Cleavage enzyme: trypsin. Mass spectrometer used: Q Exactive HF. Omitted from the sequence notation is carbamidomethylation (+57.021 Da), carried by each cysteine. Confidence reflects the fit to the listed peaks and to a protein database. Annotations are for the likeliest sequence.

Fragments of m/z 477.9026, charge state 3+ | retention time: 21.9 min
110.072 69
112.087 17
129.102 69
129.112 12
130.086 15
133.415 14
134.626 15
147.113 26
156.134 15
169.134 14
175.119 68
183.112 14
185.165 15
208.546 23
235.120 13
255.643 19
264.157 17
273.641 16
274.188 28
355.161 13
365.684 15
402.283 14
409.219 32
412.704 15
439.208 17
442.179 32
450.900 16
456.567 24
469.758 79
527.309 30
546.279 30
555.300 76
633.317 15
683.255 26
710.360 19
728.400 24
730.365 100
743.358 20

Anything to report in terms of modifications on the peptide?
Yes, the peptide has oxidation on M6.

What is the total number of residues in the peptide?
Number of residues: 12.

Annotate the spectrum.
175.119 y1+ +R; 409.219 y3+ +FS; 546.279 y4+ +H; 273.641 y4++; 633.317 y5+ +S; 730.365 y6+ +P; 365.684 y6++; 439.208 y7++ +M(ox); 555.300 b5+; 527.309 a5+; 456.567 precursor-CH4SO+++; 110.072 imm H; 112.087 imm R-NH3; 129.112 imm R

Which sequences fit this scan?
QRNGVM(ox)PSHFSR (confidence 99%)

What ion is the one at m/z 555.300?
Peak m/z 555.300 -> b5+: the first 5 residues (QRNGV), charge 1+.